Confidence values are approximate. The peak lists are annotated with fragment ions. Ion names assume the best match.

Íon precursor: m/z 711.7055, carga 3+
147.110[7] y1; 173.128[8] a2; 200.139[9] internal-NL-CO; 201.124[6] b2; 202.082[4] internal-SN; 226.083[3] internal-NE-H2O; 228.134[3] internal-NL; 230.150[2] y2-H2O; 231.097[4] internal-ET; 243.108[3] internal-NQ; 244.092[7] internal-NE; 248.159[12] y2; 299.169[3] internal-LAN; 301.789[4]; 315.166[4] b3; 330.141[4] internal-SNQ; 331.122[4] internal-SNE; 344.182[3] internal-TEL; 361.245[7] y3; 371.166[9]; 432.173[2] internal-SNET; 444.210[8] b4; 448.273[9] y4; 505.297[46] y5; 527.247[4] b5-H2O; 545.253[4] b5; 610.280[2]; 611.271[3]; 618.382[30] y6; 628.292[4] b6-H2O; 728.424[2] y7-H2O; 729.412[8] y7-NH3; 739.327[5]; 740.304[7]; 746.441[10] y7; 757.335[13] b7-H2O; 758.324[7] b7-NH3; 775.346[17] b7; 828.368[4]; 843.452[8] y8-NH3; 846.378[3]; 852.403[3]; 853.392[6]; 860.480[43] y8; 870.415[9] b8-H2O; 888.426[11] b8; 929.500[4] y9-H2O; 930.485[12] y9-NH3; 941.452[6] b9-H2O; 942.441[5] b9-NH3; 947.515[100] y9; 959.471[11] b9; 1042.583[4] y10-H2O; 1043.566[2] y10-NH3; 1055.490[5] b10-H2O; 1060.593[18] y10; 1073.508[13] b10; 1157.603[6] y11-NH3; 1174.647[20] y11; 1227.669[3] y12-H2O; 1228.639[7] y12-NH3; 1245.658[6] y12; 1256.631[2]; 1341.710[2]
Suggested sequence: LSNETTELANLSNQIGSLTK
Reliability: secure, 99%
PTMs: none
Chemical formula: C89H153N25O35
Calculated mass: 2132.0961 Da
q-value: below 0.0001
Organism: Sordaria macrospora
Precursor neutral mass: 2132.095 Da
Residues the ladder does not order: L1-S2, T6-E7

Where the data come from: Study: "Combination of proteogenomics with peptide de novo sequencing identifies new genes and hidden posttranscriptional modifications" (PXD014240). This one is from Sordaria macrospora. The sample: strain: R19027 (wild type); genotype: wild type; genome: PRJNA391581; material: mycelium; time: 7 days; medium: BMM liquid medium; method: trypsin digestion, pH 8. Proteins were proteolysed with trypsin.